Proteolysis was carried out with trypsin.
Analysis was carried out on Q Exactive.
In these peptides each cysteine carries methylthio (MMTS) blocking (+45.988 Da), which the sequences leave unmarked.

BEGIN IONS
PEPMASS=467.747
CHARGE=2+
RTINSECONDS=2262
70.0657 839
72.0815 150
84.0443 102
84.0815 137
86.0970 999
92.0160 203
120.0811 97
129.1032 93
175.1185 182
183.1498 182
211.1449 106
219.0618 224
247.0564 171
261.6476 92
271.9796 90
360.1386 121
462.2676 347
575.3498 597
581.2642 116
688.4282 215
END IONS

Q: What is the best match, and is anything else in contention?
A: CPIISVTR (confidence 99%)

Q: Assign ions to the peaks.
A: 175.12: y1 +R, 462.27: y4 +SVT, 575.35: y5 +I, 688.43: y6 +I, 247.06: b2 +CP, 360.14: b3 +I, 219.06: a2, 183.15: int(PI-28), 211.14: int(PI), 70.07: imm. P, 72.08: imm. V, 86.10: imm. L/I

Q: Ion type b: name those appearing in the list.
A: b2 and b3.

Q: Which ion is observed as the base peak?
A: Identity of m/z 86.0970: imm. L/I - the immonium ion of leucine or isoleucine.